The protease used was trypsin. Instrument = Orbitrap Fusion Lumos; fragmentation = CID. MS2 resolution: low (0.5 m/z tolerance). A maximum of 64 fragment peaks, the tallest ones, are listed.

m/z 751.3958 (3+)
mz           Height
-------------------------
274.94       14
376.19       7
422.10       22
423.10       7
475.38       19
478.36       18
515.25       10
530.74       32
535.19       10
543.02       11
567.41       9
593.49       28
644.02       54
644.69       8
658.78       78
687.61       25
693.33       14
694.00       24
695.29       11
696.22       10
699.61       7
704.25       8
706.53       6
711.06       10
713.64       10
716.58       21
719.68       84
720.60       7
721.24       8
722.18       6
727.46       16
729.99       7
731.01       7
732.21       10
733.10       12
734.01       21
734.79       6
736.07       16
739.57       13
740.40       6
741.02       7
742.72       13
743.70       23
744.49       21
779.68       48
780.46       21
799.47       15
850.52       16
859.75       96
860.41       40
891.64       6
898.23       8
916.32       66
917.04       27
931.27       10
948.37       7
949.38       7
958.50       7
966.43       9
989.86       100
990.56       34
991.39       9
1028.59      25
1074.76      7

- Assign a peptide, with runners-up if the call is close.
  NC(cam)FLC(cam)ATVTTERPVQVK(tmt) (firm)

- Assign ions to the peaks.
  376.19,y1 +K(tmt)
475.38,y2 +V
799.47,y5 +PVQ
478.36,y6(2+) +R
543.02,y7(2+) +E
593.49,y8(2+) +T
644.02,y9(2+) +T
693.33,y10(2+) +V
779.68,y12(2+) +AT
859.75,y13(2+) +C(cam)
916.32,y14(2+) +L
989.86,y15(2+) +F
713.64,y16(3+) +C(cam)
274.94,b2 +NC(cam)
422.10,b3 +F
535.19,b4 +L
695.29,b5 +C(cam)
966.43,b8 +ATV
727.46,b12(2+)
948.37,b8-H2O
949.38,b8-NH3
423.10,b3+i